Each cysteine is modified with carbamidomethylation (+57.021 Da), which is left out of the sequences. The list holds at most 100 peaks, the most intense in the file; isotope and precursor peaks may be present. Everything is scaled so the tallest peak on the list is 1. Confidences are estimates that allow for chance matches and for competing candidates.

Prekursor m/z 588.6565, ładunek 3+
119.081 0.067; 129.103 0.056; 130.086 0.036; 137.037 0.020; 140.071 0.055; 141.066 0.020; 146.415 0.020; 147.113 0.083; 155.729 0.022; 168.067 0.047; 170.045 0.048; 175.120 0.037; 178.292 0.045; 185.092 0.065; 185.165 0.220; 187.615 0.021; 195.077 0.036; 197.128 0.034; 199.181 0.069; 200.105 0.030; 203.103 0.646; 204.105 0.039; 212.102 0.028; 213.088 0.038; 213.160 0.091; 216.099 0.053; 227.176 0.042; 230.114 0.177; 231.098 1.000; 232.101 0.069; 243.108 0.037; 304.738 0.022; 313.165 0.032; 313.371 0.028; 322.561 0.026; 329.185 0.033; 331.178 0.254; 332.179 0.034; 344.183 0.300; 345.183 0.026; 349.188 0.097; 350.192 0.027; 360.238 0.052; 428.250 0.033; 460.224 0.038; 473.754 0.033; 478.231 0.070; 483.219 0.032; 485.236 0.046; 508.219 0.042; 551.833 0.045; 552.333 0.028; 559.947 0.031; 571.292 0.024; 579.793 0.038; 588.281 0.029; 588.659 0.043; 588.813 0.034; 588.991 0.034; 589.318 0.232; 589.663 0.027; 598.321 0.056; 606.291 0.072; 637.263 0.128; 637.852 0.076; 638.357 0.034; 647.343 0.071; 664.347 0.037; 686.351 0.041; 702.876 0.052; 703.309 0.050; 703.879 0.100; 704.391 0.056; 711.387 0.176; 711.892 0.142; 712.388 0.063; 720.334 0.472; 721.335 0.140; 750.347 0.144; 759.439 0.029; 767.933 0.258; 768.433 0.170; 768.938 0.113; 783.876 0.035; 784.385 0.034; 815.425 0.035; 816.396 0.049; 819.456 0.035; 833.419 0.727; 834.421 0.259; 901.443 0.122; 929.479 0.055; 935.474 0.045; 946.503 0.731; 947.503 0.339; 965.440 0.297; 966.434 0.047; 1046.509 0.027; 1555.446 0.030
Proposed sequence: TQIFGDRKPVFDGRK
Certainty: almost certain, 99%
Formula: C79H126N24O22
Theoretical neutral mass: 1762.9479 Da
Mass error: -0.1 ppm
Intensity explained: 28%
Cleavages seen: 7 of 14
Residues whose order the peaks leave open: T1-Q2, G5-D6, R7-K8, P9-D12, G13-R14
Annotated peaks: 147.113 = y1 +K, 360.238 = y3 +GR, 551.833 = y9++, 637.852 = y11++ +GD, 711.387 = y12++ +F, 767.933 = y13++ +I, 230.114 = b2 +TQ, 946.503 = b8, 473.754 = b8++, 702.876 = b12++, 129.103 = y1-H2O, 130.086 = y1-NH3, 212.102 = b2-H2O, 213.088 = b2-NH3, 929.479 = b8-NH3, 588.659 = p+++, 552.333 = y9++ iso1, 588.991 = p+++ iso1, 638.357 = y11++ iso1, 711.892 = y12++ iso1, 712.388 = y12++ iso2, 768.433 = y13++ iso1, 768.938 = y13++ iso2, 947.503 = b8 iso1

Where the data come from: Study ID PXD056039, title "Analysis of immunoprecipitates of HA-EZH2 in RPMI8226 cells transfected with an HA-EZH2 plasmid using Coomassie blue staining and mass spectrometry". The biological source of the sample is Homo sapiens. The sample: strain: RPMI8226; material: myeloma cell line immunoprecipitate; genotype: transfected with HA-EZH2 plasmid; treatment: anti-HA immunoprecipitation (bait HA-EZH2); extract: anti-HA immunoprecipitate, SDS-PAGE gel band, trypsin digest. Enzyme used for proteolysis: trypsin. Mass spectrometer: LTQ Orbitrap. Fragmentation method: HCD.